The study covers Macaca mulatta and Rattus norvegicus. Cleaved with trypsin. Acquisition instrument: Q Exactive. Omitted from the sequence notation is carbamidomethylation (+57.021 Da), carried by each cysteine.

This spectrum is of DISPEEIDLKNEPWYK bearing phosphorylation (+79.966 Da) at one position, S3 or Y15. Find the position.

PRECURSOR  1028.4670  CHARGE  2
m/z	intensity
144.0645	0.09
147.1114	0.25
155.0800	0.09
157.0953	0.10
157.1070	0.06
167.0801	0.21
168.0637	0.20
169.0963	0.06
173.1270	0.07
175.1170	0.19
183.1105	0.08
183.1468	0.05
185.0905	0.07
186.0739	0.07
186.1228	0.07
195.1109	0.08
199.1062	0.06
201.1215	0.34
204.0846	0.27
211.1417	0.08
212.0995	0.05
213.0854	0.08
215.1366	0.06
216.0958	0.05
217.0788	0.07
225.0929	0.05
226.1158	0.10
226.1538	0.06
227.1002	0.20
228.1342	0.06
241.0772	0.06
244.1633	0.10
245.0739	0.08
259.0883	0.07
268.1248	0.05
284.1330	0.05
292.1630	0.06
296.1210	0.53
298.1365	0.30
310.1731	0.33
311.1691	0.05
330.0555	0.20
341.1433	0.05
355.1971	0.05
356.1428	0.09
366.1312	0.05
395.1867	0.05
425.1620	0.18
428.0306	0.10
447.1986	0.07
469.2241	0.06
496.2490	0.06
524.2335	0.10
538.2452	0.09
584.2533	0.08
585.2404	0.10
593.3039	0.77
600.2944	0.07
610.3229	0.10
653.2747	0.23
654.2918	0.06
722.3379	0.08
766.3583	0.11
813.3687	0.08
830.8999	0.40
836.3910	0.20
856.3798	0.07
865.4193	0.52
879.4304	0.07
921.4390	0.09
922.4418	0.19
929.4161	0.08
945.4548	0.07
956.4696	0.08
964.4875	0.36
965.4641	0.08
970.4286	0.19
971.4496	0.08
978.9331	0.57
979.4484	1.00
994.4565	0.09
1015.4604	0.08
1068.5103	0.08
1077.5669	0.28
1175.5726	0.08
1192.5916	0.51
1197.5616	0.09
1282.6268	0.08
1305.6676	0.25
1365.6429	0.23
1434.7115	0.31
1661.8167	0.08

The observation of y4 at 593.3039, y13(2+) at 830.8999 and y9 at 1192.5916 is consistent with S3 and inconsistent with Y15. The site turns out to be S3: DIS(+79.97)PEEIDLKNEPWYK.

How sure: 99%
What each peak is: 593.30 [y4]; 865.42 [y14-H3PO4(2+)]; 1192.59 [y9]; 830.90 [y13(2+)]; 964.49 [y7]; 201.12 [a2]; 310.17 [y2]; 1434.71 [y11]; 298.14 [b3-H3PO4]; 1077.57 [y8]; 147.11 [y1]; 1305.67 [y10]; 653.27 [b6-H3PO4]; 1365.64 [b12-H3PO4]; 836.39 [y6]; 227.10 [int PE]; 766.36 [b7-H3PO4]; 524.23 [b5-H3PO4]; 356.14 [int PEE]; 994.46 [b9-H3PO4]; 722.34 [y5]; 584.25 [int PEEID]; 1175.57 [y9-NH3]; 447.20 [int PWY]; 259.09 [int EE]; 292.16 [y2-H2O]; 199.11 [int PE-CO]; 469.22 [int PEEI]; 496.25 [y3]; 241.08 [int EE-H2O]; 341.14 [int NEP]; 395.19 [b4-H3PO4]